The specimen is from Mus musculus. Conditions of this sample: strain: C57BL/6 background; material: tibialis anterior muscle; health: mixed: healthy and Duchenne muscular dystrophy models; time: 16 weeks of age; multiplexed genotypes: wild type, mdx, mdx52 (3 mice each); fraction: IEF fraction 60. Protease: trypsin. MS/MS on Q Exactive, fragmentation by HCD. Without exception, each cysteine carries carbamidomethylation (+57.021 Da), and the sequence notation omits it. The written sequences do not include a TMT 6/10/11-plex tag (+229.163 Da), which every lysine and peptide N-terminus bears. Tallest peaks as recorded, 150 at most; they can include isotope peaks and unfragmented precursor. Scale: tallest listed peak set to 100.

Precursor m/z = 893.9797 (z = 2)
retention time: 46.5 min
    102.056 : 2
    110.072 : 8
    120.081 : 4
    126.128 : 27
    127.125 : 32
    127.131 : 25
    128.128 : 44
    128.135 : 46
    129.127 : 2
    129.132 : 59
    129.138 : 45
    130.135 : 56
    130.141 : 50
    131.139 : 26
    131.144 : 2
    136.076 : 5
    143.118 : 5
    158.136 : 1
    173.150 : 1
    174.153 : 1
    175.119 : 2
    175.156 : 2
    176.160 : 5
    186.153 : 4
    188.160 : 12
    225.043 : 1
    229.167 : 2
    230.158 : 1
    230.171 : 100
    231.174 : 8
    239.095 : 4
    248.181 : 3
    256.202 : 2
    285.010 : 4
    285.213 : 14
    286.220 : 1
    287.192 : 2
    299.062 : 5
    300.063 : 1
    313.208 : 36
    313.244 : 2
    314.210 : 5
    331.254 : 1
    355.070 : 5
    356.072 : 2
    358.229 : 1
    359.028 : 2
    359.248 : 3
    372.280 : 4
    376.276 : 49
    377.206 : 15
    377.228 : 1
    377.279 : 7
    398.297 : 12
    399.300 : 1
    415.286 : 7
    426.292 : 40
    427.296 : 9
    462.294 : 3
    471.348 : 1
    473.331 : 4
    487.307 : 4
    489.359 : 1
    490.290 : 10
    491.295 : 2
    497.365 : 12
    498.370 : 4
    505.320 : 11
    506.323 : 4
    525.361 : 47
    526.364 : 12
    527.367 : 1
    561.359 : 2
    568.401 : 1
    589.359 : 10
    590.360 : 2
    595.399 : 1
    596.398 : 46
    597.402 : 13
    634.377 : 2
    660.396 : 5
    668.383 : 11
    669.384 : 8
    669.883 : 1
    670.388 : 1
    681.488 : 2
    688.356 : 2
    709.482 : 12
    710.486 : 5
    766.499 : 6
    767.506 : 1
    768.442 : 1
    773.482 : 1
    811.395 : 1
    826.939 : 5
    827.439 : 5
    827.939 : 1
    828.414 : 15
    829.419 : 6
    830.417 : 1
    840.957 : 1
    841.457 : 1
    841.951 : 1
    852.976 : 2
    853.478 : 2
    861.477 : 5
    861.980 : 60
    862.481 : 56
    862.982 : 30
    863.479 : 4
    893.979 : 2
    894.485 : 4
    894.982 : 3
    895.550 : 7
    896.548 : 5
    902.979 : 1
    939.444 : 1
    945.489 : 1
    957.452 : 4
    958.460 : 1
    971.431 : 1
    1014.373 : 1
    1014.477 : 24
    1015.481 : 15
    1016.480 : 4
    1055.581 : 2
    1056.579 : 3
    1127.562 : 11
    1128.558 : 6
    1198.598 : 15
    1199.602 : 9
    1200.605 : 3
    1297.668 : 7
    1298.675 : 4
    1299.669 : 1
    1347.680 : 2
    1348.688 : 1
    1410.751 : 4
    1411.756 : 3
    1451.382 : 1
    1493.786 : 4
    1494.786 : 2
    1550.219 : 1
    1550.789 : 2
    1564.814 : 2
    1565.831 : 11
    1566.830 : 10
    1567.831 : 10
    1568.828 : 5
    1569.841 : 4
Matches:
1. M[+15.9949]LVALGECYEK - 0.99
Monoisotopic mass: 1785.9411 Da
Precursor mass error: +2.1 ppm
Share of listed intensity explained: 80%
Backbone bonds with an ion: 10 of 10
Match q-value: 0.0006
Protein match: Cell division cycle protein 23 homolog (Cdc23, Q8BGZ4)
Location: 435-445
Species: Mus musculus
Observed mass: 1785.945 Da
Residues whose order the peaks leave open: none
Explained peaks: E immonium at 102.056, reporter ion at 126.128, reporter ion at 127.125, reporter ion at 127.131, reporter ion at 128.128, reporter ion at 128.135, reporter ion at 129.127, reporter ion at 129.132, reporter ion at 129.138, reporter ion at 130.135, reporter ion at 130.141, reporter ion at 131.139, reporter ion at 131.144, Y immonium at 136.076, whole tag at 230.171, whole tag isotope at 231.174, y1-NH3+ at 359.248, y1+ at 376.276, b1+ at 377.206, y1+ isotope at 377.279, b2-CH4SO+ at 426.292, b2-CH4SO+ isotope at 427.296, a2+ at 462.294, y2-H2O+ at 487.307, b2+ at 490.290, b2+ isotope at 491.295, y2+ at 505.320, y2+ isotope at 506.323, b3-CH4SO+ at 525.361, b3-CH4SO+ isotope at 526.364, b3-CH4SO+ 2nd isotope at 527.367, a3+ at 561.359, b3+ at 589.359, b3+ isotope at 590.360, b4-CH4SO+ at 596.398, b4-CH4SO+ isotope at 597.402, b4+ at 660.396, y3+ at 668.383, y3+ isotope at 669.384, y3+ 2nd isotope at 670.388, b5-CH4SO+ at 709.482, b5-CH4SO+ isotope at 710.486, b6-CH4SO+ at 766.499, b6-CH4SO+ isotope at 767.506, b5+ at 773.482, y4+ at 828.414, y4+ isotope at 829.419, y4+ 2nd isotope at 830.417, p-CH4SO++ at 861.980, p-CH4SO++ isotope at 862.481, p-CH4SO++ 2nd isotope at 862.982, p-CH4SO++ 3rd isotope at 863.479, p++ at 893.979, b7-CH4SO+ at 895.550, b7-CH4SO+ isotope at 896.548, y5-H2O+ at 939.444, y5+ at 957.452, y5+ isotope at 958.460, y6+ at 1014.477, y6+ isotope at 1015.481, y6+ 2nd isotope at 1016.480, b8-CH4SO+ at 1055.581, y7+ at 1127.562, y7+ isotope at 1128.558, y8+ at 1198.598, y8+ isotope at 1199.602, y8+ 2nd isotope at 1200.605, y9+ at 1297.668, y9+ isotope at 1298.675, y9+ 2nd isotope at 1299.669, b10-CH4SO+ at 1347.680, b10-CH4SO+ isotope at 1348.688, y10+ at 1410.751, y10+ isotope at 1411.756